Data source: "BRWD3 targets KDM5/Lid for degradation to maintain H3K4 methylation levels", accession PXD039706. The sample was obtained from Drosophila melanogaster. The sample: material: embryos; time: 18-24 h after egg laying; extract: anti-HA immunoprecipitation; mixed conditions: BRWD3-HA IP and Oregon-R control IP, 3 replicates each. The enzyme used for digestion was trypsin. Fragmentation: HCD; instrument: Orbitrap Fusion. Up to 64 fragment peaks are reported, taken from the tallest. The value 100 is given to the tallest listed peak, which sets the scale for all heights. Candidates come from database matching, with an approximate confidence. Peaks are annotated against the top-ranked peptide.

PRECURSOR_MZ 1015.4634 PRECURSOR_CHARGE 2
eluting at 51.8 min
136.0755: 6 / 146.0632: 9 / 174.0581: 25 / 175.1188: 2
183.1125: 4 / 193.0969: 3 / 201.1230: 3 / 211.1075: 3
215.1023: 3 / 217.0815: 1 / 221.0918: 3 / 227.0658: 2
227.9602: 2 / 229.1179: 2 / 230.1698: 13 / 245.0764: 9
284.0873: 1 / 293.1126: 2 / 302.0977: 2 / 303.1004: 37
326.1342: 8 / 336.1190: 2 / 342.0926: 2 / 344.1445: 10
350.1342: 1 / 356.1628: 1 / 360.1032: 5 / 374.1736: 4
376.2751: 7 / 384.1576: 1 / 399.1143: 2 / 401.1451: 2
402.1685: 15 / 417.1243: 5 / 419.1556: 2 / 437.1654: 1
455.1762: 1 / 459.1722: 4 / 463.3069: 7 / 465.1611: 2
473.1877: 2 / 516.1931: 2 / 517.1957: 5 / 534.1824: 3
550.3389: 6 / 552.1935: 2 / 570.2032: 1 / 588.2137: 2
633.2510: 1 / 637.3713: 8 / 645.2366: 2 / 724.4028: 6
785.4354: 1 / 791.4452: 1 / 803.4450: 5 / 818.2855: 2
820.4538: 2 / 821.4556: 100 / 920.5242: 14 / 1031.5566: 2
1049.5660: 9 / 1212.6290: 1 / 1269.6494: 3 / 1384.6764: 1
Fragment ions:
376.2751 → y1 +K(+229.16)
463.3069 → y2 +S
550.3389 → y3 +S
637.3713 → y4 +S
724.4028 → y5 +S
821.4556 → y6 +P
920.5242 → y7 +V
1049.5660 → y8 +E
1212.6290 → y9 +Y
1269.6494 → y10 +G
1384.6764 → y11 +D
174.0581 → b1 +(+42.01)-M
303.1004 → b2 +E
402.1685 → b3 +V
517.1957 → b4 +D
818.2855 → b7 +EDG
803.4450 → y6-18
1031.5566 → y8-18
384.1576 → b3-18
146.0632 → a1
374.1736 → a3
193.0969 → internal GY-28
201.1230 → internal EV-28
211.1075 → internal EV-18
215.1023 → internal VD
217.0815 → internal DE-28
221.0918 → internal GY
227.0658 → internal DE-18
229.1179 → internal EV
245.0764 → internal DE
284.0873 → internal EDG-18
293.1126 → internal YE
302.0977 → internal EDG
326.1342 → internal EVD-18
336.1190 → internal DGY
342.0926 → internal DED-18
344.1445 → internal EVD
350.1342 → internal GYE
360.1032 → internal DED
417.1243 → internal DEDG
459.1722 → internal VDED
465.1611 → internal EDGY
473.1877 → internal EVDE
136.0755 → immonium Y
230.1698 → tag ion
Peptide: (+42.01)-MEVDEDGYEVPSSSSK(+229.16) (0.99)
Modified residues: acetylation on the N-terminus and a TMT 6/10/11-plex tag on K16
Elemental formula: C82[13C]4H133N18[15N]O35S
Theoretical neutral mass: 2028.9037 Da
Precursor mass error: +4.2 ppm
Explained intensity: 91%
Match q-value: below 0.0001
Precursor neutral mass: 2028.912 Da
Order taken from the database: none